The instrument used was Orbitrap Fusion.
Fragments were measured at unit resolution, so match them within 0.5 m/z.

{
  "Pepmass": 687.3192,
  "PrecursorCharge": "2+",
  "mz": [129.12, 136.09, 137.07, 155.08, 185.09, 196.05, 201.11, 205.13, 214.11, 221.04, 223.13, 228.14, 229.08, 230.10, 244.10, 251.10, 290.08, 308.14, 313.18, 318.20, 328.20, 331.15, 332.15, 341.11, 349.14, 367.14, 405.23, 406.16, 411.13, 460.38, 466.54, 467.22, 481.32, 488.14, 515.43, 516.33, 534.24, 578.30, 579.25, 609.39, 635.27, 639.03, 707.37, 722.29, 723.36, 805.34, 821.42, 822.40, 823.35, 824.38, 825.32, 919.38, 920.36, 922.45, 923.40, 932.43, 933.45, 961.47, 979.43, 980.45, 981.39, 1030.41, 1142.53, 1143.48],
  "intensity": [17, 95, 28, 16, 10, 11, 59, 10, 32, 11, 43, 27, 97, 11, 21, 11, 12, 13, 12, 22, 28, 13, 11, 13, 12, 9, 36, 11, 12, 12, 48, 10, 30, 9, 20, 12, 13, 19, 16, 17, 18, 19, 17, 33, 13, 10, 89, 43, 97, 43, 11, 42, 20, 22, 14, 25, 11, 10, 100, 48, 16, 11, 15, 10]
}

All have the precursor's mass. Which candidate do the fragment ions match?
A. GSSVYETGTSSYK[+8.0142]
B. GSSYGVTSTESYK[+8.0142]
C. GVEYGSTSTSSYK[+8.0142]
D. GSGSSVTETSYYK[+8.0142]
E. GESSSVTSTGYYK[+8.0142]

GSSYGVTSTESYK[+8.0142], candidate B. b and y ions that find a matching peak: 5 for A, 10 for B, 5 for C, 3 for D and 4 for E.

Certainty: 99%
Peak assignments:
136.09 → imm. Y
155.08 → y1
214.11 → b3-H2O
318.20 → y2
367.14 → a4
405.23 → y3
406.16 → y3 isotope
534.24 → y4
635.27 → y5
722.29 → y6
723.36 → y6 isotope
805.34 → y7-H2O
823.35 → y7
824.38 → y7 isotope
922.45 → y8
923.40 → y8 isotope
961.47 → y9-H2O
979.43 → y9
980.45 → y9 isotope
1142.53 → y10
1143.48 → y10 isotope